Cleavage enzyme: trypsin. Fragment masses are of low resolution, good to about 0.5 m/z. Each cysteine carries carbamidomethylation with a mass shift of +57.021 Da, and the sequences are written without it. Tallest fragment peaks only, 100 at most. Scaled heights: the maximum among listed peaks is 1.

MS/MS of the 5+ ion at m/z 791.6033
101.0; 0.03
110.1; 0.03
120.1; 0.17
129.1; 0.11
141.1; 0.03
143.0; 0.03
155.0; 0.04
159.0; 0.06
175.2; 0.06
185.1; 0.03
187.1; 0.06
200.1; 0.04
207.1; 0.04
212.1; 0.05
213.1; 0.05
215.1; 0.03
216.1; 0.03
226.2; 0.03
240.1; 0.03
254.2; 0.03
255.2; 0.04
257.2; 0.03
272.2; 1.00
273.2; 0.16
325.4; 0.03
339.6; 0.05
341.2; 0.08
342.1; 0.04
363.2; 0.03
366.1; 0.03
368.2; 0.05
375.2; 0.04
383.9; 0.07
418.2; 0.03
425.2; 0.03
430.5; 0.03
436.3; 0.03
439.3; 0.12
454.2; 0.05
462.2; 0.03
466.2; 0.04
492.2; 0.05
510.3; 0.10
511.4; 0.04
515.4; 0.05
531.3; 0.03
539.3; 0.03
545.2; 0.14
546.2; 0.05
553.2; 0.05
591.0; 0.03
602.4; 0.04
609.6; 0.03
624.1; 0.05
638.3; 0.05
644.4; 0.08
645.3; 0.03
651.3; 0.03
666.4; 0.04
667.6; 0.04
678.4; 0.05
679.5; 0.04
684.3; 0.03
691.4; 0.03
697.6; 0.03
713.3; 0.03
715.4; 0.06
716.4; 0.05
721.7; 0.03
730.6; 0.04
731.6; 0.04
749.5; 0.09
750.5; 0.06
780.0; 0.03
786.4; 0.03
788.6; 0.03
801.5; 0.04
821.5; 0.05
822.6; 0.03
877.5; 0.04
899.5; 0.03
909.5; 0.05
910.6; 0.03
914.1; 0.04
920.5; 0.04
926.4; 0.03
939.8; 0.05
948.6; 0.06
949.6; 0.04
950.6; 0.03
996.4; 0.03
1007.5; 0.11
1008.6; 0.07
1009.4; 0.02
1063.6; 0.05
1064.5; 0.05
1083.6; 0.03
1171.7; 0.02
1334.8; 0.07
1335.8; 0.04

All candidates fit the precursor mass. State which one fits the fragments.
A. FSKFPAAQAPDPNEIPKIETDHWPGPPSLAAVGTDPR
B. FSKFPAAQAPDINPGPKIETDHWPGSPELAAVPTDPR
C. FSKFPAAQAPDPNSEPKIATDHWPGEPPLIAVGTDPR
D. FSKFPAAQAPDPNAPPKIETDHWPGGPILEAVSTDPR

Option A, FSKFPAAQAPDPNEIPKIETDHWPGPPSLAAVGTDPR.

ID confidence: almost certain
Matched peaks: 110.1 (imm. H), 120.1 (imm. F), 159.0 (imm. W), 175.2 (y1), 254.2 (y2-H2O), 272.2 (y2), 363.2 (b3), 439.3 (b8^2), 492.2 (b4-H2O), 510.3 (b4), 511.4 (b4 M+1), 545.2 (y5), 546.2 (y5 M+1), 644.4 (y6), 645.3 (y6 M+1), 678.4 (b6), 715.4 (y7), 749.5 (b7), 750.5 (b7 M+1), 786.4 (y8), 877.5 (b8), 899.5 (y9), 948.6 (b9), 949.6 (b9 M+1), 1083.6 (y11), 1334.8 (y14), 1335.8 (y14 M+1)